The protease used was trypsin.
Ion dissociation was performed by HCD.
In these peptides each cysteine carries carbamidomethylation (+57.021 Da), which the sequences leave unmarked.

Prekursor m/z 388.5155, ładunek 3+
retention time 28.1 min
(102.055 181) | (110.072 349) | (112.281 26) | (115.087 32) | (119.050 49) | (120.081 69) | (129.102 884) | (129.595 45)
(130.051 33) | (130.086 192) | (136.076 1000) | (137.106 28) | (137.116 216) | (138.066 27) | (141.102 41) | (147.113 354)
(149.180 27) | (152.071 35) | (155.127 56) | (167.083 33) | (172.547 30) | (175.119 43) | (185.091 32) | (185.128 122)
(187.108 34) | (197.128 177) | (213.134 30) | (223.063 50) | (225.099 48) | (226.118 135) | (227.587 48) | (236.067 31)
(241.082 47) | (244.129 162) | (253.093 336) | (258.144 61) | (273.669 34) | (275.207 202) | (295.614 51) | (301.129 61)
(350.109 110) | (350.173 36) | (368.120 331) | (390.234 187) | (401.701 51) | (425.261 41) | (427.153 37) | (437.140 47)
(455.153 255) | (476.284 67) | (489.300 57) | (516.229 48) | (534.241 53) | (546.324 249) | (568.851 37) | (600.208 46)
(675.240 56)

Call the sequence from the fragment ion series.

The precursor's neutral mass is 1162.525 Da, given m/z 388.5155 and charge 3+.

The y series goes from the C-terminus, and its starting value is water plus a proton (19.018):
y1 147.113: +128.095 = K
y2 275.207: +128.094 = K
y3 390.234: +115.027 = D
y4 489.300: +99.066 = V
y5 546.324: +57.024 = G
From the last y ion to the whole peptide (MH+): 617.21 = unidentified residues

Series: b; read from: N-terminus; start: a proton (1.007):
b2 253.093: +252.086 = a gap that could be D + H
b3 368.120: +115.027 = D
b4 455.153: +87.033 = S
b6 675.240: +220.087 = a gap that could be G + Y

Across the two ladders, b 455.153 to the complement of y 546.324: 163.06 = Y

Reading, N- to C-terminus: {252.086}DSYGVDKK (unresolved stretches are given as masses).

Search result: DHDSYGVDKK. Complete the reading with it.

DH accounts for the 252.086 gap (calc. 252.086).
Whole peptide: calculated 1162.525 Da, measured 1162.525.

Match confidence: 0.99
Identified fragments:
147.113 y1
275.207 y2
390.234 y3
489.300 y4
546.324 y5
273.669 y5++
350.173 y9+++
253.093 b2
368.120 b3
455.153 b4
675.240 b6
129.102 y1-H2O
130.086 y1-NH3
129.595 y2-NH3++
187.108 y3-NH3++
350.109 b3-H2O
437.140 b4-H2O
600.208 b5-H2O
225.099 a2
244.129 internal DK
110.072 immonium H
136.076 immonium Y